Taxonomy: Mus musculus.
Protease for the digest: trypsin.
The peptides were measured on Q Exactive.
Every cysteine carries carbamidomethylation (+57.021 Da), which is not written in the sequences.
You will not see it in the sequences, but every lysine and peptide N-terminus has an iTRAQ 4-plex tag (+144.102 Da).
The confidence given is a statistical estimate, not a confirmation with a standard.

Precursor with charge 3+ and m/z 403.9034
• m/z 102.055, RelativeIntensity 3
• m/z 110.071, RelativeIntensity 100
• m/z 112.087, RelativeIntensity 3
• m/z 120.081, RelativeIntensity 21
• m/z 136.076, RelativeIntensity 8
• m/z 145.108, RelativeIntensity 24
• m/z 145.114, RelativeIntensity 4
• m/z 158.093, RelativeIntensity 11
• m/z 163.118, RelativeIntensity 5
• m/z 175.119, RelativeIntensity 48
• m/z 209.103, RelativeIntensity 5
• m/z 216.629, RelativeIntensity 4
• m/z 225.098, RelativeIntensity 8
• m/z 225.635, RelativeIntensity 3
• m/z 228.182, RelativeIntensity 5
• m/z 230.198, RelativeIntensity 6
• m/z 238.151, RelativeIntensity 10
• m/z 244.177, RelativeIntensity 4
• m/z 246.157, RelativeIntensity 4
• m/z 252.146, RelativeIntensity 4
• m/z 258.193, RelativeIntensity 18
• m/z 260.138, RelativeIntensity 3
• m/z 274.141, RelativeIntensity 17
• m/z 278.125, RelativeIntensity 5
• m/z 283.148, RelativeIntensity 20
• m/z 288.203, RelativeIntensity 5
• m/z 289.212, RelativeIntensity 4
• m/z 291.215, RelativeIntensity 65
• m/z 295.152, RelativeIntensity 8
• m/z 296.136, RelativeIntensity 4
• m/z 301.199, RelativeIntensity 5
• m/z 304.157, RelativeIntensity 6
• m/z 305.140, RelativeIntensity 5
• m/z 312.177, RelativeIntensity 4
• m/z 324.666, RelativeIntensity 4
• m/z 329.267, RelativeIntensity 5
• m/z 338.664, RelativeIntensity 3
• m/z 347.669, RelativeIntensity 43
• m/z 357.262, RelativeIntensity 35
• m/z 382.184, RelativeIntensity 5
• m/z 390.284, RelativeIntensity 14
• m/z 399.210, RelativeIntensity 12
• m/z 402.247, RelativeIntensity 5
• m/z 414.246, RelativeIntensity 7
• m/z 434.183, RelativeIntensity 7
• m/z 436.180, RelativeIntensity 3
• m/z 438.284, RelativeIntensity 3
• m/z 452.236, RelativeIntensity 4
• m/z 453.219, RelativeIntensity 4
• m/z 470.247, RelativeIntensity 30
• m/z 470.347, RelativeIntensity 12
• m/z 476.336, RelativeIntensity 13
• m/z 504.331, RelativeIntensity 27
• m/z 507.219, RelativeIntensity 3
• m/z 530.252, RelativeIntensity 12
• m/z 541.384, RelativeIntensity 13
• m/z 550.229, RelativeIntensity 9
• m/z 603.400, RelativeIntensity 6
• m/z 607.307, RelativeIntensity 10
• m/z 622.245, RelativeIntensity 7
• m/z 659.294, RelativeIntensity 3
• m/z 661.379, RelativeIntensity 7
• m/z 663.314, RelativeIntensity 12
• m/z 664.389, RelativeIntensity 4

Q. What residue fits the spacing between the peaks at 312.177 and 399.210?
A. They sit 87.033 apart, and that matches serine (S) (residue mass 87.032).

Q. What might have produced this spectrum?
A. LVFVHASHR
Conf.: 0.99

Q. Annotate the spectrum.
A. [(110.071, "imm H"), (112.087, "imm R-NH3"), (120.081, "imm F"), (145.108, "cleaved tag"), (158.093, "y1-NH3"), (175.119, "y1"), (209.103, "internal-HA"), (225.098, "internal-SH"), (230.198, "a1"), (258.193, "b1"), (278.125, "internal-HAS-H2O"), (295.152, "y2-NH3"), (296.136, "internal-HAS"), (304.157, "y5++"), (312.177, "y2"), (329.267, "a2"), (357.262, "b2"), (382.184, "y3-NH3"), (399.210, "y3"), (452.236, "y4-H2O"), (453.219, "y4-NH3"), (470.247, "y4"), (476.336, "a3"), (504.331, "b3"), (603.400, "b4"), (607.307, "y5")]

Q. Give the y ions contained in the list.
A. y1, y2, y3, y4 and y5.

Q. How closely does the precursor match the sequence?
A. The error is -1.4 ppm relative to the theoretical m/z of 403.9039.

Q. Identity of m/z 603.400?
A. The ion b4 gives the peak at m/z 603.400; it corresponds to the first 4 residues (LVFV), charge 1+.